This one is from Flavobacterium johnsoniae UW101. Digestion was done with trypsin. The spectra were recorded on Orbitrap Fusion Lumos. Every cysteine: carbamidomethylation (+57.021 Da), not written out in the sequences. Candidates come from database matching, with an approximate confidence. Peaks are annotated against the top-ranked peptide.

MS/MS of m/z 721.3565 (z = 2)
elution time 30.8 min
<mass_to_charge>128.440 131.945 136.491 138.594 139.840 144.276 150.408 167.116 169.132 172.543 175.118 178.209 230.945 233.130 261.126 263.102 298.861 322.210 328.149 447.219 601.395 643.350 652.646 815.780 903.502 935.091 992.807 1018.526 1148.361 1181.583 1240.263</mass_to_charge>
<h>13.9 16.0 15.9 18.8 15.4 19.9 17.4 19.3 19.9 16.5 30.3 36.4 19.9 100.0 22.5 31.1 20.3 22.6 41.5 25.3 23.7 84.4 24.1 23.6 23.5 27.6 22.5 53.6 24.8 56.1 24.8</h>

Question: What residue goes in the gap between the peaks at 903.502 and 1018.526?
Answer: Difference 115.024, in line with aspartate (D) (residue mass 115.027).

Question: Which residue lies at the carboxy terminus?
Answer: R (arginine).

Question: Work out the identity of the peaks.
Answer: [(175.118, "y1"), (643.350, "y5"), (903.502, "y7"), (1018.526, "y8"), (1181.583, "y9"), (261.126, "b2"), (233.130, "a2"), (263.102, "internal-DF")]

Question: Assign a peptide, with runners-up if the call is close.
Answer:
* M[Oxidation]LYDFLPENKR (99%)

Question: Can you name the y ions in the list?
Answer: y1, y5, y7, y8 and y9.